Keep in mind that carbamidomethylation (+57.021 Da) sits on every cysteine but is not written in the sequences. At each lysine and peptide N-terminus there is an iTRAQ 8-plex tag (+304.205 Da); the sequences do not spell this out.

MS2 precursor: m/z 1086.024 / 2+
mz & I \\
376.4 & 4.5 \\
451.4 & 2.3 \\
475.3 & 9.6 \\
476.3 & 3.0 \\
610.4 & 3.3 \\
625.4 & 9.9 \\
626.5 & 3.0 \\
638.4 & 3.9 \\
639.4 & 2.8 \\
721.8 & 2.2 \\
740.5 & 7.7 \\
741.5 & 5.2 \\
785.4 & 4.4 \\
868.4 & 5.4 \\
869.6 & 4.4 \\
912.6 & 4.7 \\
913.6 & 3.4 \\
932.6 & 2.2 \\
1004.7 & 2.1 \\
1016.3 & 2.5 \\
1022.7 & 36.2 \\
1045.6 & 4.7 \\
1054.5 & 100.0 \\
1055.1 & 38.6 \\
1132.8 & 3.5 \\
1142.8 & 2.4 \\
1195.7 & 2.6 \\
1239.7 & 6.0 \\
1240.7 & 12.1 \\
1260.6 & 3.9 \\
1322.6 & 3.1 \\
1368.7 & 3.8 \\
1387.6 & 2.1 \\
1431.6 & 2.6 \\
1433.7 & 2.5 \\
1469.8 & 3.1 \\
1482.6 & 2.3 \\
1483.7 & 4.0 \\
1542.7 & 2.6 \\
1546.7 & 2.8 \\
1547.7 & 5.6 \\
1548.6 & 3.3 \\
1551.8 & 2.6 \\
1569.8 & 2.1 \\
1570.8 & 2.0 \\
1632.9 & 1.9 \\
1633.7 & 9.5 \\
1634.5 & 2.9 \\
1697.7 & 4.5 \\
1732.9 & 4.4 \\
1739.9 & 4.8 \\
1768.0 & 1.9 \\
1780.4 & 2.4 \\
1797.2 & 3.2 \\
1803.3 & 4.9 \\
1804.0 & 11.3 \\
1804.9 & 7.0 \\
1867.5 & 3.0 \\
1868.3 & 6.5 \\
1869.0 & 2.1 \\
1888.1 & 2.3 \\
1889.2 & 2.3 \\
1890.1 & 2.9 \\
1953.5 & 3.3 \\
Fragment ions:
ion	m/z
y_1	451.4
y_3	625.4
y_4	740.5
y_6	912.6
y_8	1142.8
y_9	1239.7
b_1	376.4
b_2	475.3
b_3	638.4
b_4	785.4
b_5	932.6
b_10	1431.6
b_11	1546.7
b_12	1633.7
y_10-H2O	1368.7
a_3	610.4
b_2 iso1	476.3
y_3 iso1	626.5
y_6 iso1	913.6
b_12 iso1	1634.5
Best hit: AVYM(ox)M(ox)PTEGDDSSK
Probability correct: 90%
Formula: C77[13C]14H147N21[15N]2O33S2; Share of listed intensity explained: 22%; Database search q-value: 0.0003; Source protein: Ubiquitin carboxyl-terminal hydrolase 7 (Usp7, Q4VSI4); Residues: 242-255; Stretches of unproven order: T7-E8, G9-D10

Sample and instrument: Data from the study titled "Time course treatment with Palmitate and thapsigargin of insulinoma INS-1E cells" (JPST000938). organism=Rattus rattus. The enzyme used for digestion was trypsin. How were the spectra acquired? On LTQ Orbitrap Velos, using CID. Low-resolution MS/MS; allow 0.5 m/z on fragment masses.